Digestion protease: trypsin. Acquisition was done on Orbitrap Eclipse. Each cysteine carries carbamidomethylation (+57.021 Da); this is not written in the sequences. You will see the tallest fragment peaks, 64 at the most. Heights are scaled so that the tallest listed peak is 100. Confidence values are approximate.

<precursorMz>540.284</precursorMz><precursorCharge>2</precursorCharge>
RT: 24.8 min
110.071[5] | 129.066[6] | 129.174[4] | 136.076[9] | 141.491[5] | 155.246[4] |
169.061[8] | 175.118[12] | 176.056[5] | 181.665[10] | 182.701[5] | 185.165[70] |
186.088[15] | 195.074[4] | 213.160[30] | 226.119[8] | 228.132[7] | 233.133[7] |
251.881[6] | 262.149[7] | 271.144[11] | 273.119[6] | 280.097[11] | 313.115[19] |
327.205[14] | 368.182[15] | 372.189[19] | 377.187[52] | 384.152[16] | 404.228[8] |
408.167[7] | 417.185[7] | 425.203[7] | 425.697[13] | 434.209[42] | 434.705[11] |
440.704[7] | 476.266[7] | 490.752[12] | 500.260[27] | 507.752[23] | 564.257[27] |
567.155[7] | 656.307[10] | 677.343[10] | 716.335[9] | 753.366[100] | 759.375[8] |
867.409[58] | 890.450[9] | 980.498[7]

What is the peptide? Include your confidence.
VINPDHTAGR, 0.99

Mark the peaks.
175.118 [y1], 404.228 [y4], 271.144 [y5++], 656.307 [y6], 753.366 [y7], 377.187 [y7++], 867.409 [y8], 434.209 [y8++], 980.498 [y9], 490.752 [y9++], 213.160 [b2], 327.205 [b3], 368.182 [y7-H2O++], 425.203 [y8-H2O++], 425.697 [y8-NH3++], 759.375 [b7-H2O], 185.165 [a2], 129.066 [int(AG)], 110.071 [imm. H]